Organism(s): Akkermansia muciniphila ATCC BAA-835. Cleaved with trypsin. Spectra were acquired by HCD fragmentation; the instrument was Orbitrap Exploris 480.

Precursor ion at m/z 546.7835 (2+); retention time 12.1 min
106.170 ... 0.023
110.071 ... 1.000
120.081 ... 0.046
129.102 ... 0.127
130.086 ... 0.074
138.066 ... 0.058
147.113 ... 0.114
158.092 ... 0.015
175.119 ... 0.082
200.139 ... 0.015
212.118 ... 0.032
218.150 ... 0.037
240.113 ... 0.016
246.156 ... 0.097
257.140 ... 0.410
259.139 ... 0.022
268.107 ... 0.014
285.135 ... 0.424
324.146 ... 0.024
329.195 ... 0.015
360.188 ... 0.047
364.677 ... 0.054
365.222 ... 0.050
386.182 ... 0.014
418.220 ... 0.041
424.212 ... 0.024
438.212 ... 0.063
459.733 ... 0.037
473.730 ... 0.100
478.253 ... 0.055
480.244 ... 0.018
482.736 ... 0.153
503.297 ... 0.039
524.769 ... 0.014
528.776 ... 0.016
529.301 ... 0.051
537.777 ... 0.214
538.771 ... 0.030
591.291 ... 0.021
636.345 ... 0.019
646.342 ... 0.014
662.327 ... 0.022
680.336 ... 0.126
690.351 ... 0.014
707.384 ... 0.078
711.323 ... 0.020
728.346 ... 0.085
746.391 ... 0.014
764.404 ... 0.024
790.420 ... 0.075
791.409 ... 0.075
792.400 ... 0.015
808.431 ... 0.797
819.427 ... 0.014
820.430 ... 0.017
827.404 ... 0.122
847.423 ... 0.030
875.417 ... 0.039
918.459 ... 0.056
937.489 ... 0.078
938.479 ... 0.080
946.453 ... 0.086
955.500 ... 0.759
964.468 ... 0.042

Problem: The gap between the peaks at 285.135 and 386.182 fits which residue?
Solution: Spacing 101.047 -> threonine (T), residue mass 101.048.

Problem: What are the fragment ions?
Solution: y1+ = 147.113, y2+ = 218.150, y3+ = 365.222, y4+ = 480.244, y5+ = 636.345, y6+ = 707.384, y7+ = 808.431, y8+ = 955.500, y8++ = 478.253, b2+ = 285.135, b3+ = 386.182, b6+ = 728.346, b6++ = 364.677, b7+ = 875.417, b7++ = 438.212, b8+ = 946.453, b8++ = 473.730, y1-H2O+ = 129.102, y1-NH3+ = 130.086, y2-H2O+ = 200.139, y6-NH3+ = 690.351, y7-H2O+ = 790.420, y7-NH3+ = 791.409, y8-H2O+ = 937.489, y8-NH3+ = 938.479, b6-NH3+ = 711.323, a2+ = 257.140, a7+ = 847.423, a8+ = 918.459, p-H2O++ = 537.777, internal TAR = 329.195, Imm-H = 110.071, Imm-F = 120.081

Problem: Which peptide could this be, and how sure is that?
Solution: HFTARDFAK (secure, 99%)

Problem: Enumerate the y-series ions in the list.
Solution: y1, y2, y3, y4, y5, y6, y7 and y8.

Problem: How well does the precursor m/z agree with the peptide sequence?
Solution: The calculated m/z equals 546.7829; accordingly, the error equals +1.1 ppm.